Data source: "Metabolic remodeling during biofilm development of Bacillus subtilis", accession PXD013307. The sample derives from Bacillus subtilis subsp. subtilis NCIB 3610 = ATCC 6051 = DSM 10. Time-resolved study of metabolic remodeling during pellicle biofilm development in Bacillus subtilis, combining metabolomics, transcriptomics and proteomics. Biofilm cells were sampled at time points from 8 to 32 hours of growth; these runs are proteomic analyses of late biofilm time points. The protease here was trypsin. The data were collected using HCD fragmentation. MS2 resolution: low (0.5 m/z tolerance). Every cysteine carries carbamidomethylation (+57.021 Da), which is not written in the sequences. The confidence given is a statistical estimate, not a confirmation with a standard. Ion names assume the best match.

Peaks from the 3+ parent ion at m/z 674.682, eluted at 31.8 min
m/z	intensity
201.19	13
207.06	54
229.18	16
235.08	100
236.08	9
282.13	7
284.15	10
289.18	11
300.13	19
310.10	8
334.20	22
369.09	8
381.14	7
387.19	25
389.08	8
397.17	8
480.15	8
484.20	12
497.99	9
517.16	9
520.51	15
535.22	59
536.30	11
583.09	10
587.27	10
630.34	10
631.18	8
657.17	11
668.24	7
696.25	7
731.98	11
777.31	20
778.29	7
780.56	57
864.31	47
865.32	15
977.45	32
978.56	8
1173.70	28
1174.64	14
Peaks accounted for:
284.15  y2 +HK
381.14  y3 +P
535.22  y5 +PG
777.31  y8 +GGK
389.08  y8 2+
864.31  y9 +S
977.45  y10 +L
1173.70  y12 +PV
587.27  y12 2+
731.98  y15 2+ +SDS
780.56  y16 2+ +P
235.08  b2 +YA
334.20  b3 +V
517.16  y5-H2O
207.06  a2
536.30  y5 isotope
778.29  y8 isotope
865.32  y9 isotope
978.56  y10 isotope
1174.64  y12 isotope
Peptide matches:
  YAVEPSDSPVLSGGKPGPHK, near certain, 99%
Elemental formula: C90H140N24O29
Theoretical neutral mass: 2021.0218 Da
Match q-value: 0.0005
Observed mass: 2021.024 Da
Cleavage: one end was not made by the enzyme
Order not fixed by the main ion series: Y1-A2, S6-S8, P9-V10, G13-K15, P16-G17, H19-K20